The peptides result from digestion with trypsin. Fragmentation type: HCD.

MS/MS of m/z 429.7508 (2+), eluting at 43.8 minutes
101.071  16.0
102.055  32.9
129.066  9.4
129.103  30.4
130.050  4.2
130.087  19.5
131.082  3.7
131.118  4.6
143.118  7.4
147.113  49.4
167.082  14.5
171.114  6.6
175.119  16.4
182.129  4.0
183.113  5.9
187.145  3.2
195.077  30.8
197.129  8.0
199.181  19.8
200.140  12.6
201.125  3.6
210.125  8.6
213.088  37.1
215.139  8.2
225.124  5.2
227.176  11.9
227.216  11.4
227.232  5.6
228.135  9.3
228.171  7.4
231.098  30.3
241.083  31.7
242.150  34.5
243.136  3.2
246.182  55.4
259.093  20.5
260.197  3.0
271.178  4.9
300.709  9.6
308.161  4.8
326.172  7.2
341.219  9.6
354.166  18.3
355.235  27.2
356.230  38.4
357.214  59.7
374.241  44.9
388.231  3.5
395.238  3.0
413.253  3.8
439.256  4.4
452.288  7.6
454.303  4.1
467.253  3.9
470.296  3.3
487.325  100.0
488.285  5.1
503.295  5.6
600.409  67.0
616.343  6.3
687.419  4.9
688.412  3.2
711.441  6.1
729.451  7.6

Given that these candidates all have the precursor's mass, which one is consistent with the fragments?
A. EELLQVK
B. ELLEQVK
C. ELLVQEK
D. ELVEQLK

A, namely EELLQVK.

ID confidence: 99%
Annotated peaks:
487.325 y4
600.409 y5
357.214 y3-17
246.182 y2
147.113 y1
374.241 y3
356.230 y3-18
242.150 internal-LQ
102.055 a1
241.083 b2-18
129.103 y1-18
231.098 a2
355.235 internal-LLQ
259.093 b2
199.181 internal-LL-28
130.087 y1-17
354.166 b3-18
101.071 imm(Q)
200.140 internal-QV-28
227.176 internal-LL
341.219 internal-LQV
300.709 y5(2+)
228.135 internal-QV
215.139 internal-EL-28
729.451 y6
228.171 y2-18
711.441 y6-18
225.124 internal-EL-18
454.303 internal-LLQV
467.253 b4-18
470.296 y4-17
243.136 internal-EL